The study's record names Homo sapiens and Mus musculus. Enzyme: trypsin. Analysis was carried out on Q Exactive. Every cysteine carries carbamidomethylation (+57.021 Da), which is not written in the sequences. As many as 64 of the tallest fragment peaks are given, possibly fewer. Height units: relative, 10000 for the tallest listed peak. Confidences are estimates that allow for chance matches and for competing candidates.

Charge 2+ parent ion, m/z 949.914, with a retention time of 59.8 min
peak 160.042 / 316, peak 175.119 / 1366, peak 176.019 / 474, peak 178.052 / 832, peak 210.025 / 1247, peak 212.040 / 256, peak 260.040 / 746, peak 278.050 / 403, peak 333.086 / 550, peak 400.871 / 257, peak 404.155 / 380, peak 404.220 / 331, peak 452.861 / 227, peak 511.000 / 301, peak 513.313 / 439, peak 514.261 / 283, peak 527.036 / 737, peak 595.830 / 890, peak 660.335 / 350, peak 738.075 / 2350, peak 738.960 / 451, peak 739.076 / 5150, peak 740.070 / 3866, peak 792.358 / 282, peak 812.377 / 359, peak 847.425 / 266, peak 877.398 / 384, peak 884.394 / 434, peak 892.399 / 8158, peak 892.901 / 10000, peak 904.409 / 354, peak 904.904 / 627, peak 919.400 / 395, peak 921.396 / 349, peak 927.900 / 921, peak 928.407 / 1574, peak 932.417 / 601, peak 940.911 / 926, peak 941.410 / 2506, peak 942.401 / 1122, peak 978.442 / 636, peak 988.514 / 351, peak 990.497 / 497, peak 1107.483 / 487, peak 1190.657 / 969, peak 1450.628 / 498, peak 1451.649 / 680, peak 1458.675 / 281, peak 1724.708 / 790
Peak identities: 175.12 = y(1) +R, 404.22 = y(3) +TQ, 660.34 = y(6) +GAQ, 978.44 = y(9) +GTC, 1107.48 = y(10) +E, 812.38 = y(15)²⁺, 892.40 = y(16)²⁺ +C, 333.09 = b(3) +DCG, 921.40 = b(8), 1724.71 = b(16), 940.91 = p-H2O²⁺, 941.41 = p-NH3²⁺, 892.90 = y(16)²⁺+i
Likeliest peptide: DCGVGFREGTCGAQTQR - high, 99%
PTMs: only the fixed ones
Molecular formula: C74H119N27O28S2
Calculated mass: 1897.8159 Da
Intensity explained: 47%
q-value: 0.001
Protein: Midkine (MDK, P21741)
Protein positions: 51-67
Taxon: Homo sapiens
Precursor neutral mass: 1897.813 Da
Order not shown by the fragments: V4-R7, G9-C11, G12-Q14, T15-Q16